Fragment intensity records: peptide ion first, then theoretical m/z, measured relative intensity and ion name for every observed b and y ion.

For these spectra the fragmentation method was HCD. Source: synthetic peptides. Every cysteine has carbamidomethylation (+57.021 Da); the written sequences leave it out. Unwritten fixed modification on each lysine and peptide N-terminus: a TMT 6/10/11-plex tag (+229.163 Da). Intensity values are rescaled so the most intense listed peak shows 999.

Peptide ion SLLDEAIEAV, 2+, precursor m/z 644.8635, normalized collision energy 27
118.086 100 y1
189.123 190 y2
318.166 80 y3
431.250 10 y4
543.370 40 b3
658.397 50 b4
787.440 200 b5
858.477 999 b6
971.561 320 b7
1100.604 180 b8
1171.641 20 b9

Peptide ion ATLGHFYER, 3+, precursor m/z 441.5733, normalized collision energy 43
175.119 579 y1
301.207 579 b1
304.162 100 y2
355.213 30 b5++
376.180 40 y5++
402.255 999 b2
404.690 10 y6++
467.225 290 y3
515.339 410 b3
572.361 769 b4
614.293 500 y4
709.419 10 b5
751.352 40 y5
808.374 50 y6
921.458 10 y7

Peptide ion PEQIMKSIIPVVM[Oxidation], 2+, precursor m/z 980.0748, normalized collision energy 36
166.053 110 y1
265.122 280 y2
456.266 110 b2
461.243 220 y4
574.327 30 y5
584.324 100 b3
593.357 120 b6++
636.873 549 b7++
693.415 879 b8++
697.408 100 b4
749.957 999 b9++
798.483 70 b10++
828.449 70 b5
848.018 190 b11++
897.552 50 b12++
1185.707 50 b6
1272.739 60 b7
1385.823 50 b8
1498.907 50 b9